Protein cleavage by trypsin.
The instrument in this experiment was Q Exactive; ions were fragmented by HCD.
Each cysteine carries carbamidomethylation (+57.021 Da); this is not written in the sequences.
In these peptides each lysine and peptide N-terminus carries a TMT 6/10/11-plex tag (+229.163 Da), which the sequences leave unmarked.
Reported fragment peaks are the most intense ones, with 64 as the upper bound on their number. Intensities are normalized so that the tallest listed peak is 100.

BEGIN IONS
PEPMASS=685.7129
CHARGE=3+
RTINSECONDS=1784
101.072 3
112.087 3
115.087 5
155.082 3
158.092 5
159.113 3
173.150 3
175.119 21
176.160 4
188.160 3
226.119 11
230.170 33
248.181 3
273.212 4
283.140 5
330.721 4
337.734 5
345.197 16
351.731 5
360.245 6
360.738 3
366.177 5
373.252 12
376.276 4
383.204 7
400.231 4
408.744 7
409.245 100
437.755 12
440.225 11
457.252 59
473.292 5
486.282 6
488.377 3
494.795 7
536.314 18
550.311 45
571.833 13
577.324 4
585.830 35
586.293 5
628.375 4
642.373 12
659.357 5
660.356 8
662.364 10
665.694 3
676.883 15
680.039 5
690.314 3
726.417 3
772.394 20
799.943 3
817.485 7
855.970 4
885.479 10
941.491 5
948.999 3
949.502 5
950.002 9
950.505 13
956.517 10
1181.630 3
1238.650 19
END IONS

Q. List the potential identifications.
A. {"DKDGPQAISVEGPQR": "99%"}

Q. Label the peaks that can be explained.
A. 101.072 = imm(Q), 112.087 = imm(R-NH3), 155.082 = internal-GP, 158.092 = y1-NH3, 175.119 = y1, 226.119 = internal-PQ, 230.170 = cleaved tag, 283.140 = internal-GPQ, 345.197 = b1, 351.731 = b2^2+, 383.204 = y3-NH3, 400.231 = y3, 409.245 = b3^2+, 437.755 = b4^2+, 440.225 = y4-NH3, 457.252 = y4, 473.292 = internal-KD, 486.282 = b5^2+, 550.311 = b6^2+, 585.830 = b7^2+, 586.293 = y5, 642.373 = b8^2+, 676.883 = b9-H2O^2+, 680.039 = prec-NH3^3+, 726.417 = b10-H2O^2+, 772.394 = y7, 799.943 = b11^2+, 817.485 = b3, 855.970 = y14^2+, 885.479 = y8, 956.517 = y9, 1181.630 = y11, 1238.650 = y12

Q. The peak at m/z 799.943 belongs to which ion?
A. m/z: 799.943 | Ion: b11^2+ | Description: the first 11 residues (DKDGPQAISVE), charge 2+